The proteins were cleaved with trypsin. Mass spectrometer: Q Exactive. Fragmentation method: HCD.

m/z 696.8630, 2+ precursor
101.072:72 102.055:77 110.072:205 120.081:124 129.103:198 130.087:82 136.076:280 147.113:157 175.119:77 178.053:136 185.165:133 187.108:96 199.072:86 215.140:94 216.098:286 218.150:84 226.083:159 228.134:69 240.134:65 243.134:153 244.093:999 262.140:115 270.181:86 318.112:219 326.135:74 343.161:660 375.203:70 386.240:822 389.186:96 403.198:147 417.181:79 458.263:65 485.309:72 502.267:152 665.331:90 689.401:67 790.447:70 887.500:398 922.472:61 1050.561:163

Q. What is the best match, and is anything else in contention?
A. NEVYPTGFVPAAK (firm, 99%)

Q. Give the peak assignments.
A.
| m/z | ion |
|---|---|
| 244.093 | b2 |
| 386.240 | y4 |
| 343.161 | b3 |
| 887.500 | y9 |
| 216.098 | a2 |
| 136.076 | imm Y |
| 129.103 | y1-H2O |
| 1050.561 | y10 |
| 226.083 | b2-H2O |
| 147.113 | y1 |
| 502.267 | int PTGFV |
| 403.198 | int PTGF |
| 120.081 | imm F |
| 218.150 | y2 |
| 130.087 | y1-NH3 |
| 102.055 | imm E |
| 326.135 | b3-NH3 |
| 485.309 | y5 |
| 790.447 | y8 |
| 689.401 | y7 |
| 240.134 | int PAA |

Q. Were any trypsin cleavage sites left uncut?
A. The peptide contains none.

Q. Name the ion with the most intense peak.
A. The peak at m/z 244.093 is assigned to b2, which represents the first 2 residues (NE), charge 1+.

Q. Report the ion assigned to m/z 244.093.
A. It is b2 at m/z 244.093: the first 2 residues (NE), charge 1+.

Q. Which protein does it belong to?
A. WSC domain-containing protein (BOX15_Mlig001756g3, A0A267ESG6), residues 107 to 119.